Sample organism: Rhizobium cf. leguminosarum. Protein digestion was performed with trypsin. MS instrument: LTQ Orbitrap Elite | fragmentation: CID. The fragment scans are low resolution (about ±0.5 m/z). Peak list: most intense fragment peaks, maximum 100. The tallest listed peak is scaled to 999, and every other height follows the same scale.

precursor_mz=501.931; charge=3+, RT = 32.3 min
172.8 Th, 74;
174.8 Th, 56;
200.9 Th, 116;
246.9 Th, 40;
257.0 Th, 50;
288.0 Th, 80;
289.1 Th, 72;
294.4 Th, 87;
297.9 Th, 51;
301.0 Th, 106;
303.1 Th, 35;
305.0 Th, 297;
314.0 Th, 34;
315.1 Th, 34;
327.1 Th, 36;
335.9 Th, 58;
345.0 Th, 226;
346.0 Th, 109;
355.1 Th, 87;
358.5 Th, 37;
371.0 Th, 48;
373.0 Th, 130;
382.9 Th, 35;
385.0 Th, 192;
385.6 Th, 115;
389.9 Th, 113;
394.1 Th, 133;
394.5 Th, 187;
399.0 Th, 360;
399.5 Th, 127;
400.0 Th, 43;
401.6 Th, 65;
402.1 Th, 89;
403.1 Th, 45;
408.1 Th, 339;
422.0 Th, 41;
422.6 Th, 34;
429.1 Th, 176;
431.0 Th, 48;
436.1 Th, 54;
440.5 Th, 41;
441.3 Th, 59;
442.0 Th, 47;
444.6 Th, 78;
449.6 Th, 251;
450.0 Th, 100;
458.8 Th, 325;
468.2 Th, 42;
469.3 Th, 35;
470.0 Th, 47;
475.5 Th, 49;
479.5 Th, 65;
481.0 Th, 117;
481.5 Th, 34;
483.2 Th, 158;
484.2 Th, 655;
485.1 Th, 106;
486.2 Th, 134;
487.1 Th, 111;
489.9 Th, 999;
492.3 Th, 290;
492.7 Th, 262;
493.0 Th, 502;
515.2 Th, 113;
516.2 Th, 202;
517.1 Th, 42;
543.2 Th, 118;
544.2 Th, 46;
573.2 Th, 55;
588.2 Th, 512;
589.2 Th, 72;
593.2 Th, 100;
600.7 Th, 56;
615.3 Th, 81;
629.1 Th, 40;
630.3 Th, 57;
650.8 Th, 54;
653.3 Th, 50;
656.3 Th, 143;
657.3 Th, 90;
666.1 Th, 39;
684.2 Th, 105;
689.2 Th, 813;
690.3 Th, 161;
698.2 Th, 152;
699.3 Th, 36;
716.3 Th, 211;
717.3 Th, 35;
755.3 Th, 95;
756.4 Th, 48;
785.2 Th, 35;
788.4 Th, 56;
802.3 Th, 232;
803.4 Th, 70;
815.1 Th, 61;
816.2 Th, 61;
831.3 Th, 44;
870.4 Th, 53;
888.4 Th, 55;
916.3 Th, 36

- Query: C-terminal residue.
  Lysine, symbol K.

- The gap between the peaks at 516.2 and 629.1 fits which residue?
  The difference is 112.9, which corresponds to leucine or isoleucine (L/I), residue mass 113.1.

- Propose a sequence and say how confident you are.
    YHGGTLSVTSPVTGK - 0.98

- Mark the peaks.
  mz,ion
689.2,y7
588.2,y6
399.0,b8-H2O++
408.1,b8++
458.8,b9++
305.0,y3
345.0,y7++
716.3,b7
516.2,b5
394.5,y8++
690.3,y7 isotope
483.2,y5-H2O
698.2,b7-H2O
301.0,b2
589.2,y6 isotope
788.4,y8
517.1,b5 isotope
629.1,b6
699.3,b7-H2O isotope
916.3,b9
717.3,b7 isotope

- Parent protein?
  aldehyde dehydrogenase (NAD(+)) (A4A59_17390, A0A154IJ82, Rhizobium leguminosarum), residues 26 to 40 (shared; other genes: 19).

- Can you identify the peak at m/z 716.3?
  The peak at m/z 716.3 is the ion b7, which here means the first 7 residues (YHGGTLS), charge 1+.

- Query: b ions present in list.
  b2, b5, b6, b7, b8 and b9.